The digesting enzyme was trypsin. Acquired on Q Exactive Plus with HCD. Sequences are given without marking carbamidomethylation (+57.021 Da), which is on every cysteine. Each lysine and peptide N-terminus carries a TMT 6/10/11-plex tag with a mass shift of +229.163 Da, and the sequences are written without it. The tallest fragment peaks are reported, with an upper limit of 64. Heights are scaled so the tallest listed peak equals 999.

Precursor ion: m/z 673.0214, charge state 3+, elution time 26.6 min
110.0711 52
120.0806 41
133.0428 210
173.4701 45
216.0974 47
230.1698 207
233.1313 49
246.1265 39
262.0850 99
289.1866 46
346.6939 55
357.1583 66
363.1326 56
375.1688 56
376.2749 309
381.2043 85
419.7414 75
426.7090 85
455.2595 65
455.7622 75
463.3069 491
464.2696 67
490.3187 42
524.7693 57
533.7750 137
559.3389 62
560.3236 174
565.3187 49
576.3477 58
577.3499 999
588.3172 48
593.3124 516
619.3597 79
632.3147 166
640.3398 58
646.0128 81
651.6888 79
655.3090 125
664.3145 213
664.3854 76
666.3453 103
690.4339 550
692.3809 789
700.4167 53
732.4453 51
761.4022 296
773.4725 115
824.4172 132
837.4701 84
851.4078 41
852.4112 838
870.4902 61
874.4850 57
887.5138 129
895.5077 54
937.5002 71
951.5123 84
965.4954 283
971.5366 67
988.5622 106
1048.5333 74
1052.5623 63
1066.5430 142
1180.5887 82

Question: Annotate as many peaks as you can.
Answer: 120.0806 is imm(F), 133.0428 is imm(C(cam)), 216.0974 is int(TN), 230.1698 is tag ion, 262.0850 is int(NM(+15.99)), 357.1583 is int(CIT-H2O), 363.1326 is int(TNM(+15.99)), 375.1688 is int(CIT), 376.2749 is y1+, 463.3069 is y2+, 464.2696 is b2+, 559.3389 is y3-H2O+, 560.3236 is y3-NH3+, 565.3187 is a3+, 577.3499 is y3+, 593.3124 is b3+, 651.6888 is parent-CH4SO+++, 664.3854 is a4+, 690.4339 is y4+, 692.3809 is b4+, 773.4725 is y5-CH4SO+, 824.4172 is a5+, 837.4701 is y5+, 852.4112 is b5+, 887.5138 is y6-CH4SO+, 937.5002 is a6+, 951.5123 is y6+, 965.4954 is b6+, 988.5622 is y7-CH4SO+, 1048.5333 is b7-H2O+, 1052.5623 is y7+, 1066.5430 is b7+, 1180.5887 is b8+

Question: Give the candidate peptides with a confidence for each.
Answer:
* SFEVCITNM(+15.99)LNSK (99%)